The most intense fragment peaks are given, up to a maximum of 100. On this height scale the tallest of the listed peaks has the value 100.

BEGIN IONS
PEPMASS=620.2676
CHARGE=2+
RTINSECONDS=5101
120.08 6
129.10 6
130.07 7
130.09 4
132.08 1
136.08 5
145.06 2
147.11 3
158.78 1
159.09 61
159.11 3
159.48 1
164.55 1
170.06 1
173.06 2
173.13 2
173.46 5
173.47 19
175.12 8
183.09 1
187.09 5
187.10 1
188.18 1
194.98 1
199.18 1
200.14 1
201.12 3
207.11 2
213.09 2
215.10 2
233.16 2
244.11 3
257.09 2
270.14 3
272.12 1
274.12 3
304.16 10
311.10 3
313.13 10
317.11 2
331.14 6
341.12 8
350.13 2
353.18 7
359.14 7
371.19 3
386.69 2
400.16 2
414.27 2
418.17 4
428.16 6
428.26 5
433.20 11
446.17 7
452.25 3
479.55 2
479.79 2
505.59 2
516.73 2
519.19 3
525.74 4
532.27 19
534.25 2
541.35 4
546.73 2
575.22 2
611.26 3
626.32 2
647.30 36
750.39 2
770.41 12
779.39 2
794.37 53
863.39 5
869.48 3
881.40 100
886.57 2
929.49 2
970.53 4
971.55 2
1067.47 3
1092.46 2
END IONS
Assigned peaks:
- 120.08: imm. F
- 145.06: a2
- 159.09: imm. W
- 173.06: b2
- 175.12: y1
- 215.10: int. DV
- 244.11: int. GW
- 274.12: int. WS
- 304.16: y2
- 331.14: a3
- 341.12: b3-H2O
- 350.13: int. SFD
- 359.14: b3
- 418.17: a4
- 428.16: b4-H2O
- 433.20: y3
- 446.17: b4
- 525.74: y8-NH3(2+)
- 532.27: y4
- 534.25: y8(2+)
- 611.26: p-H2O(2+)
- 647.30: y5
- 794.37: y6
- 863.39: y7-H2O
- 881.40: y7
- 1067.47: y8
Best hit: N[Deamidated]GWSFDVEER (confident)
Mods: deamidation on N1; Monoisotopic mass: 1238.5204 Da; Intensity explained: 68%; Backbone bonds with an ion: 8 of 9; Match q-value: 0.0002; Observed mass: 1238.521 Da

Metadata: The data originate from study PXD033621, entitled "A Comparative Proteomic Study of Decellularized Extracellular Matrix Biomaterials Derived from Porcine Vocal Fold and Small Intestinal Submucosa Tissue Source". Organism: Sus scrofa. Experimental condition: material: vocal fold; treatment: native (not decellularized). The sample was digested using trypsin. Recorded on Orbitrap Fusion.